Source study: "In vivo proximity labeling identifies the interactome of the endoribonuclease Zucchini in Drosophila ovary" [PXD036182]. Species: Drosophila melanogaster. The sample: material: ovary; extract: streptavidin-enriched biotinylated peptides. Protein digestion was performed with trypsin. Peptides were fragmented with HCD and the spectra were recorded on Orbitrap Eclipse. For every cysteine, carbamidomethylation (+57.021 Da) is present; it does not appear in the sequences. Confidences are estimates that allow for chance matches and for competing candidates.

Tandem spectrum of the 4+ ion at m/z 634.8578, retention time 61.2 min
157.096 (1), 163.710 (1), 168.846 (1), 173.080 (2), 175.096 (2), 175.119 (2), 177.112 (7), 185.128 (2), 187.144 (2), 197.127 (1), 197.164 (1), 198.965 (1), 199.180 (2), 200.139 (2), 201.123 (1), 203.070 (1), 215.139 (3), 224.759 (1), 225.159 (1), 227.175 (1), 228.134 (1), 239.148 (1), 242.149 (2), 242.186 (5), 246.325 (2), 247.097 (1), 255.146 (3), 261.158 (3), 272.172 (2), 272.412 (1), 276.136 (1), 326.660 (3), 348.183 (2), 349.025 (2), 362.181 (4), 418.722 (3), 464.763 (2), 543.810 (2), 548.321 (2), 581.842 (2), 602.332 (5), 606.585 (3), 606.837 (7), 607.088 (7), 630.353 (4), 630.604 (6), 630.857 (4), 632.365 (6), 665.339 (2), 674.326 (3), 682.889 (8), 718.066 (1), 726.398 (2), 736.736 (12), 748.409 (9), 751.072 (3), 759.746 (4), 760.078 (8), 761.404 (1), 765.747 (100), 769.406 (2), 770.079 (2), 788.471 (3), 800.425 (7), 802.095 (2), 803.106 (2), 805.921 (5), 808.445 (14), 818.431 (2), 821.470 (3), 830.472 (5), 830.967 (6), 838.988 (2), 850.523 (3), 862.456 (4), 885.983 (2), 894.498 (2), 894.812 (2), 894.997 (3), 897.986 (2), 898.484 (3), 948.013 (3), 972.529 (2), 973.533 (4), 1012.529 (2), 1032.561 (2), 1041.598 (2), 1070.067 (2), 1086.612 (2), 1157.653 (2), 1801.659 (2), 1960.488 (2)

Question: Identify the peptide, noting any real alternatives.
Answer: LKSGTRVALDMTTLTIMRYLPR (secure, 99%)

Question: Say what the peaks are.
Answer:
m/z 175.119: y1
m/z 185.128: internal AL
m/z 187.144: internal TL-CO
m/z 197.127: internal TL-H2O
m/z 215.139: internal TL
m/z 225.159: b2-NH3
m/z 242.186: b2
m/z 255.146: y2-NH3
m/z 272.172: y2
m/z 548.321: y4
m/z 581.842: y9 2+
m/z 606.585: y21 4+
m/z 606.837: y21 4+ 13C
m/z 607.088: y21 4+ 13C2
m/z 630.353: parent-H2O 4+
m/z 630.604: parent-NH3 4+
m/z 630.857: parent-NH3 4+ 13C
m/z 632.365: y10 2+
m/z 682.889: y11 2+
m/z 736.736: y19 3+
m/z 748.409: y12 2+
m/z 765.747: y20 3+
m/z 805.921: y13 2+
m/z 808.445: y21 3+
m/z 818.431: y6-NH3
m/z 897.986: y15 2+
m/z 898.484: y15 2+ 13C
m/z 1032.561: y8-NH3
m/z 1041.598: b10